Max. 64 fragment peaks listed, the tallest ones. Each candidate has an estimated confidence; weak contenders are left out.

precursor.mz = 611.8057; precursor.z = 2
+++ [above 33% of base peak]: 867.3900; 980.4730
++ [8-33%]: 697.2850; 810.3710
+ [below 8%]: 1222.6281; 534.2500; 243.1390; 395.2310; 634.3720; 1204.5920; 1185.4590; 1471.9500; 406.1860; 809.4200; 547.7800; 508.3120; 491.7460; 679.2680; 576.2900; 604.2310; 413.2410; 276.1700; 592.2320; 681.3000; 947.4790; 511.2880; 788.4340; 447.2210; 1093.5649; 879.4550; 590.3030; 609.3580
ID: ELIGLM(+31.99)EETR
Posterior probability: 0.90
PTMs: dioxidation on M6 | Theoretical neutral mass: 1221.5911 Da | Cleavages seen: 7 of 9 | Neutral mass: 1221.597 Da
Peak identities: 276.1700: y_2, 534.2500: y_4, 697.2850: y_5, 810.3710: y_6, 867.3900: y_7, 980.4730: y_8, 1093.5649: y_9, 413.2410: b_4, 679.2680: y_5-H2O, 395.2310: b_4-H2O, 508.3120: b_5-H2O

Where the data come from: Biological source: Phytophthora nicotianae. Peptides were produced with trypsin as the protease. Note that the instrument was timsTOF Pro.